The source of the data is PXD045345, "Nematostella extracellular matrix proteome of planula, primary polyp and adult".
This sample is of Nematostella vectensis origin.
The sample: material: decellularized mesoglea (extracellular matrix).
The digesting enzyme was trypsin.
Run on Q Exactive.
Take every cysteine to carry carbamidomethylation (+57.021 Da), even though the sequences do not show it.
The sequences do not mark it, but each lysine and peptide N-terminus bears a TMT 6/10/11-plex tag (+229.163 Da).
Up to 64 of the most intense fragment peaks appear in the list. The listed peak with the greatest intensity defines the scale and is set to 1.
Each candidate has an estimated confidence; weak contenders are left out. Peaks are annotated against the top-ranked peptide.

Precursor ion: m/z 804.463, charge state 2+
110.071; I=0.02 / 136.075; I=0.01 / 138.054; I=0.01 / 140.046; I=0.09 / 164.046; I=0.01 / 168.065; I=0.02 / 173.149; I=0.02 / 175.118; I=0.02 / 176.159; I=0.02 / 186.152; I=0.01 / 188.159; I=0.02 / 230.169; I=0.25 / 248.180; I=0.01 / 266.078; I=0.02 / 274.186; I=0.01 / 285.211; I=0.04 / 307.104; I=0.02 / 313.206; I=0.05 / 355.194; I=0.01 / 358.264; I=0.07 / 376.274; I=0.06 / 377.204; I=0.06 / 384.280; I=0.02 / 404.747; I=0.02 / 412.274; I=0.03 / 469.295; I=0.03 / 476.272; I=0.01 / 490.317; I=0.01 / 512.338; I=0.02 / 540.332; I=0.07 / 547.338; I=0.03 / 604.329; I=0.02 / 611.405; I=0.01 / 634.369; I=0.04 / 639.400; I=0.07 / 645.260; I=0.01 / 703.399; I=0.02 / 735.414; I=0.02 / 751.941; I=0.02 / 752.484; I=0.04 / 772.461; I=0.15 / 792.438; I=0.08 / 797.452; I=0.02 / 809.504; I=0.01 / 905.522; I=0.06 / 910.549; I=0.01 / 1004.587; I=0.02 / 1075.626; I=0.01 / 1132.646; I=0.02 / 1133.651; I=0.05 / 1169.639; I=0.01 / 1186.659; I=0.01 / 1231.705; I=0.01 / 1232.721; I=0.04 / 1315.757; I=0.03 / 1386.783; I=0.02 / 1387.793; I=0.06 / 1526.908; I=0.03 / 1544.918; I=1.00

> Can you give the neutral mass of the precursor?
Subtract 1.00728 from the m/z and multiply the result by 2: 1606.911 Da.

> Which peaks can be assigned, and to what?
{"y1": 376.274, "y2": 490.317, "y3": 547.338, "y4": 634.369, "y5": 735.414, "y6": 792.438, "y7": 905.522, "y8": 1004.587, "y9": 1075.626, "y10": 1132.646, "y11": 1231.705, "b1": 377.204, "b2": 476.272, "b4": 604.329, "b5": 703.399, "y1-18": 358.264, "b2-64": 412.274, "b3-64": 469.295, "b4-64": 540.332, "b5-64": 639.400, "b6-64": 752.484, "b7-64": 809.504, "b8-64": 910.549, "precursor-64^2": 772.461, "cleaved tag": 230.169}

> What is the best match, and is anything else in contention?
* M[+15.9949]VGAVIGTSGNK (prob. 0.99)

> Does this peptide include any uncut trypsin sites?
There are none.

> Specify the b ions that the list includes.
b1, b2, b4 and b5.

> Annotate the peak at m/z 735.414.
m/z 735.414 is labelled y5, which refers to the last 5 residues (TSGNK), charge 1+.

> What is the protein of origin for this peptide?
K Homology domain-containing protein (NEMVEDRAFT_v1g247556, A7SUX0), residues 87 to 98.